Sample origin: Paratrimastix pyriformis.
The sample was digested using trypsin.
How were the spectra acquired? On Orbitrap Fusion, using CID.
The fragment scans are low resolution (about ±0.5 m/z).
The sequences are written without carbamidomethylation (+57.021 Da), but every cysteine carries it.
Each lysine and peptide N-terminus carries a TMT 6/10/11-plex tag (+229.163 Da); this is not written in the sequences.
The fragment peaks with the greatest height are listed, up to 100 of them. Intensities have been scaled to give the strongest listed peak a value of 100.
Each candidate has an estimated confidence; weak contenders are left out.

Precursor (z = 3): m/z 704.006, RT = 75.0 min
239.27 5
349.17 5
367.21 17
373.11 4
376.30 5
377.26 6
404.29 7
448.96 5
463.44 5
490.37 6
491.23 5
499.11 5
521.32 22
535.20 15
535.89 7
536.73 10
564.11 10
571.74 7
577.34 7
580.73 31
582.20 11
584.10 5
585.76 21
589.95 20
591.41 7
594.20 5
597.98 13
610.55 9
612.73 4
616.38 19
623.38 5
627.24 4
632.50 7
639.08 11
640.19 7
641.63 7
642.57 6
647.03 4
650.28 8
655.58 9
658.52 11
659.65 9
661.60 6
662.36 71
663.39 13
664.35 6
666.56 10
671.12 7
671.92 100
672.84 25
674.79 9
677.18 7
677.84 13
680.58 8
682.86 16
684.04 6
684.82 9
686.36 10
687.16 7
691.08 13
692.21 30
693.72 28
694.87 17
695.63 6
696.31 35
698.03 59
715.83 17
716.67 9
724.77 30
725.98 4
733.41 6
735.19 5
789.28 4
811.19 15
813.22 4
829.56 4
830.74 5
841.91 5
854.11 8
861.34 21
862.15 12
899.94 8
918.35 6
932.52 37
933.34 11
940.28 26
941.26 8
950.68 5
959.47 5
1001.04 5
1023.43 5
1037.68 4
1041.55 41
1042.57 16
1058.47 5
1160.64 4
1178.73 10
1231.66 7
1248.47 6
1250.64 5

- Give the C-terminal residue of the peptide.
  Arginine, symbol R.

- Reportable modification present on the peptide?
  The answer is no.

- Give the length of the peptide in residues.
  The peptide has 16 residues.

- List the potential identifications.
  FLGDAQAHTEDYEQTR
Certainty: 99%

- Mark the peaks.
  377.26: b1, 404.29: y3, 490.37: b2, 521.32: y8++, 535.20: b8++ or y14-H2O+++, 580.73: y9-H2O++, 585.76: b9++, 589.95: y9++, 616.38: y10-H2O++, 650.28: b10++, 662.36: b4, 663.39: b4 isotope, 696.31: y5, 698.03: prec-H2O+++, 724.77: y12++, 733.41: b5, 811.19: y6 or y14++, 854.11: b13++, 861.34: b6, 862.15: b6 isotope, 932.52: b7, 933.34: b7 isotope, 940.28: y7, 941.26: y7 isotope, 1041.55: y8, 1042.57: y8 isotope

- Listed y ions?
  y3, y5, y7, y8, y9 and y12.